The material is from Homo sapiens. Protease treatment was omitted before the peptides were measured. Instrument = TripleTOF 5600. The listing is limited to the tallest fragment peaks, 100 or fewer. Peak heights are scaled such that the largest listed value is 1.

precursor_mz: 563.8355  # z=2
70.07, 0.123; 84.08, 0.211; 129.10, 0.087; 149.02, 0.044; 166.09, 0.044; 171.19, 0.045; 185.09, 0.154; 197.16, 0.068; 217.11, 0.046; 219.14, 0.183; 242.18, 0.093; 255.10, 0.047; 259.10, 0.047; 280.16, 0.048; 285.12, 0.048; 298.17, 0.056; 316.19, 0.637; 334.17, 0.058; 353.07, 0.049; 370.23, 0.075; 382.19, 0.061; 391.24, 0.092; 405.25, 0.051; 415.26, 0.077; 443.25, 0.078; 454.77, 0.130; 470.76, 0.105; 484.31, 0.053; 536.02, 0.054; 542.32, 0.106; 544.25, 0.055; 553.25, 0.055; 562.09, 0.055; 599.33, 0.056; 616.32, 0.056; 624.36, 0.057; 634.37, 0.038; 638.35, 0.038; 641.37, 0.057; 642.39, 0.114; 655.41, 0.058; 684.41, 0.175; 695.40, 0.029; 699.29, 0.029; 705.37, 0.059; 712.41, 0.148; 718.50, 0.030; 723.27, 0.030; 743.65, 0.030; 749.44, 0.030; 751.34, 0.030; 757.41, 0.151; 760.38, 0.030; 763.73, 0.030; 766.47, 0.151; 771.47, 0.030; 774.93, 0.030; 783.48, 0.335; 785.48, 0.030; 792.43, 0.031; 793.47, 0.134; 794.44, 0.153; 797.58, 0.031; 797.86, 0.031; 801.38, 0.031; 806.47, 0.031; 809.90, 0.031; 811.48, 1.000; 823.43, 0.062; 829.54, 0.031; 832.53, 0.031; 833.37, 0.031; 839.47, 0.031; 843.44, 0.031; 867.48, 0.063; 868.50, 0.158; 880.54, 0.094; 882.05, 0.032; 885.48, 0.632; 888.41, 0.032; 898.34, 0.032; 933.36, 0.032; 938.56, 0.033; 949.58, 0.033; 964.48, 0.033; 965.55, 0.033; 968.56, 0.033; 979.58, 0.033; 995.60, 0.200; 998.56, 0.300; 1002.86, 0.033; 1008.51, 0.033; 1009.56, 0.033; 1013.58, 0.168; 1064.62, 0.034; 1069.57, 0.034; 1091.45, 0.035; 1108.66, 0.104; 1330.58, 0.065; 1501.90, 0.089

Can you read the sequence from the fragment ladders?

In neutral form, the 2+ precursor at m/z 563.8355 has a mass of 1125.656 Da.

For the y series, read from the C-terminus and start from water plus a proton (19.018):
y2 219.14: +200.12 = a gap that fits L/I + S, or T + V (order open)
y3 316.19: +97.05 = P
y4 415.26: +99.07 = V
y6 642.39: +227.13 = a gap that fits A + R, or L/I + N, or Q + V (order open)
y7 757.41: +115.02 = D
y8 885.48: +128.07 = Q
y9 998.56: +113.08 = L/I
MH+ minus the last y ion: 128.10 = K

Stepping through the b ions from the N-terminus, beginning from a proton (1.007):
b ion 641.37: +640.36 = a gap, left open
b ion 712.41: +71.04 = A
b ion 811.48: +99.07 = V
Spacing between the final b ion and MH+ minus water: 297.17 = a gap, left open

Joining the ladders at b 641.37 and y 642.39: 156.09 = R

Together the steps give KLQDRAVP[200.12], with each open stretch written as its mass. L is written for L/I.

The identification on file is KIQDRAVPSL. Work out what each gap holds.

SL accounts for the 200.12 gap (calc. 200.116).
The peptide's calculated mass is 1125.651 Da.

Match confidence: 99%
Peak assignments: 811.48 -> b7; 316.19 -> y3; 885.48 -> y8; 783.48 -> a7; 998.56 -> y9; 84.08 -> imm(K-NH3); 219.14 -> y2; 185.09 -> internal PS; 794.44 -> b7-NH3; 757.41 -> y7; 712.41 -> b6; 793.47 -> b7-H2O; 454.77 -> b8(2+); 70.07 -> imm(P); 642.39 -> y6; 443.25 -> y8(2+); 415.26 -> y4; 867.48 -> y8-H2O; 641.37 -> b5; 298.17 -> y3-H2O